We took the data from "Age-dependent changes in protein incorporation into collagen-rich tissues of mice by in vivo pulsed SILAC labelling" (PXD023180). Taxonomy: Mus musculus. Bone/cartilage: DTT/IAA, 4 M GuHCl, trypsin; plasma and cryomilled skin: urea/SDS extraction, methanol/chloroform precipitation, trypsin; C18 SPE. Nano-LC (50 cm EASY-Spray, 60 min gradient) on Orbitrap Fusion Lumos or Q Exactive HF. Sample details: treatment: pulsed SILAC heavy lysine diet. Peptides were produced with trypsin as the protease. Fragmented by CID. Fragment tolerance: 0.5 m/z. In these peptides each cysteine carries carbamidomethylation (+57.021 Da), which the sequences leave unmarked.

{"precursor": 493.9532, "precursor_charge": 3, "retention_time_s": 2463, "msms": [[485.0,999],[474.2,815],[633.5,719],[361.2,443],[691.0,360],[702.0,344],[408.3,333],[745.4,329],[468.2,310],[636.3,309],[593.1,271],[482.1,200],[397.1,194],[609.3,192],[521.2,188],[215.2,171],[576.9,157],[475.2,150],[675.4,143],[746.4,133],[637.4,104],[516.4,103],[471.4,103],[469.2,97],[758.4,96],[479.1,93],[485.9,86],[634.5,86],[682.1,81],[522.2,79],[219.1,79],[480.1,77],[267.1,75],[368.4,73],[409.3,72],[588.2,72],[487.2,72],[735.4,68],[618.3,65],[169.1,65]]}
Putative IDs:
#1 VDLK(+6)GPEVDISAPK(+6), 99%
Mods: a heavy SILAC label on K4 and a heavy SILAC label on K14
Elemental formula: C53[13C]12H110N16O22
Mass error: -0.4 ppm
Share of listed intensity explained: 39%
From protein: AHNAK nucleoprotein (Ahnak, E9Q616)
Position in protein: 3055-3068
Taxon: Mus musculus
Stretches of unproven order: K4-E7, S11-K14
Assignments:
y4	408.3
y5	521.2
y6	636.3
y7	735.4
y7(2+)	368.4
y11(2+)	576.9
y12(2+)	633.5
y13(2+)	691.0
b2	215.2
b7	745.4
y6-18	618.3
b9-18(2+)	471.4
y4 iso1	409.3
y5 iso1	522.2
y6 iso1	637.4
b7 iso1	746.4